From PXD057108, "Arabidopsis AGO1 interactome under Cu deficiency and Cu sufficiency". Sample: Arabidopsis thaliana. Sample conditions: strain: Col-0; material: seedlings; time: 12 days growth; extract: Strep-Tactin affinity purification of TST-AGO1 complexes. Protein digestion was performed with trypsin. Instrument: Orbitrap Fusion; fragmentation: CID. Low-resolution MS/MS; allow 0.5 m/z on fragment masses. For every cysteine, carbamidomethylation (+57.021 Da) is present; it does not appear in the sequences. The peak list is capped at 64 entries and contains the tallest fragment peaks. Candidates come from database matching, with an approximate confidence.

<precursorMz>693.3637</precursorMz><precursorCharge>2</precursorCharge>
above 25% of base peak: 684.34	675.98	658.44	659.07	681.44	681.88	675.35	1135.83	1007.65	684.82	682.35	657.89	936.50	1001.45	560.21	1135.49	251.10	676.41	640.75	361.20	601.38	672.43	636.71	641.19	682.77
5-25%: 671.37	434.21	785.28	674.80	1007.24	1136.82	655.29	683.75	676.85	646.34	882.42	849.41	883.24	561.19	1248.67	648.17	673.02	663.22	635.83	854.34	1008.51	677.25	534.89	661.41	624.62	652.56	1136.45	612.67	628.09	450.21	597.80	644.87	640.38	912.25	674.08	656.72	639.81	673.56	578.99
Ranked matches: {"HLQASTFPSIER": "very high, 99%"}
Chemical formula: C61H96N18O19 | Neutral mass: 1384.713 Da
Annotation: 601.38: y_5, 849.41: y_7, 936.50: y_8, 1007.65: y_9, 1135.83: y_10, 1248.67: y_11, 251.10: b_2, 450.21: b_4, 785.28: b_7, 882.42: b_8, 361.20: b_3-H2O, 684.34: precursor-H2O^2, 1008.51: y_9 isotope